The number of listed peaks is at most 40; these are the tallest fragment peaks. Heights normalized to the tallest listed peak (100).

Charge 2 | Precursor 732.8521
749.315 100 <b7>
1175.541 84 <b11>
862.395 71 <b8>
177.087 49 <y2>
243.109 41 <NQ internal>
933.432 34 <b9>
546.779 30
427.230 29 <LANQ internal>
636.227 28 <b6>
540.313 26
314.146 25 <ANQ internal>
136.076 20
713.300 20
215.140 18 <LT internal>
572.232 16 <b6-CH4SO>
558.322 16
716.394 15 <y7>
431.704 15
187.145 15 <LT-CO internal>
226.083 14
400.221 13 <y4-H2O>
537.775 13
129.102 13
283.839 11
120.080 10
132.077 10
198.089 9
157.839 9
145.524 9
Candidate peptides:
1. SGSQM(ox)EILANQLTG (90%)
Modifications: oxidation on M5; Precursor mass error: -2.0 ppm; Cleavages seen: 6 of 13; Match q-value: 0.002; From protein: Sortilin-related receptor (SORL1, Q92673); Organism: Homo sapiens; Precursor neutral mass: 1463.690 Da

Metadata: The sample derives from Homo sapiens. Sample details: strain: C1R.B*07:02; material: B-lymphoblastoid cells; genotype: transfected with HLA-B*07:02; treatment: uninfected; extract: HLA class I peptides immunopurified with W6/32 antibody; fraction: pool 2. The peptides were not produced by a protease digestion step. Analysis was carried out on Q Exactive.